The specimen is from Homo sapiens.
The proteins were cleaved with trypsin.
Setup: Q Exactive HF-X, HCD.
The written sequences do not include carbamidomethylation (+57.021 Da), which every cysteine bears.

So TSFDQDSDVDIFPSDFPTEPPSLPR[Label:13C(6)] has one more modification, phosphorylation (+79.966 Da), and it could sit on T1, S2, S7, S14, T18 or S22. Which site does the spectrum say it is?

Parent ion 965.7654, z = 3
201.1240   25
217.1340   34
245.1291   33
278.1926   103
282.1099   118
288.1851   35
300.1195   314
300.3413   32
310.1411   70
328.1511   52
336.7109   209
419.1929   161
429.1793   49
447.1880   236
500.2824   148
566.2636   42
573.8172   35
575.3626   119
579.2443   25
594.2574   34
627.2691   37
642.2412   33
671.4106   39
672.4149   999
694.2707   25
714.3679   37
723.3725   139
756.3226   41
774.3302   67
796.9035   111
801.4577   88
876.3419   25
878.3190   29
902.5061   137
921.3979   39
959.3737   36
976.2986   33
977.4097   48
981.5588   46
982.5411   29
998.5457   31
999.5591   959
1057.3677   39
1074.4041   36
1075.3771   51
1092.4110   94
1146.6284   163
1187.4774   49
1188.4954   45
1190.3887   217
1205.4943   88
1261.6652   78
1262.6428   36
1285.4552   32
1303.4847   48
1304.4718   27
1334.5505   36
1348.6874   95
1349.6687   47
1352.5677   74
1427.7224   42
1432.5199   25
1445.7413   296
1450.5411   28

Modification at S7 explains b5 at 579.2443 and b6 at 694.2707; modification at S2 does not. The modification must be on S7, not on T1, to fit b5 at 579.2443 and b6 at 694.2707. For y13^2 at 723.3725, b10 at 1190.3887 and y13 at 1445.7413, S7 gives a match and placement on S14 gives none. The modification sits at S7, so the peptide is TSFDQDS[Phospho]DVDIFPSDFPTEPPSLPR[Label:13C(6)].

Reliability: very high, 98%
Annotated peaks:
y2 278.1926
y5 575.3626
y5^2 288.1851
y6 672.4149
y6^2 336.7109
y7 801.4577
y8 902.5061
y9 999.5591
y9^2 500.2824
y10 1146.6284
y10^2 573.8172
y11 1261.6652
y12 1348.6874
y13 1445.7413
y13^2 723.3725
y14^2 796.9035
b5 579.2443
b6 694.2707
b8 976.2986
b10 1190.3887
b11 1303.4847
b12 1450.5411
y9-NH3 982.5411
y13-H2O 1427.7224
y13-H2O^2 714.3679
b8-H3PO4 878.3190
b10-H3PO4 1092.4110
b11-H3PO4 1205.4943
b11-H2O 1285.4552
b12-H3PO4 1352.5677
internal SL 201.1240
internal FP-CO 217.1340
internal FP 245.1291
internal PSD-H2O 282.1099
internal PSD 300.1195
internal PTE-H2O 310.1411
internal PTE 328.1511
internal FPSD 447.1880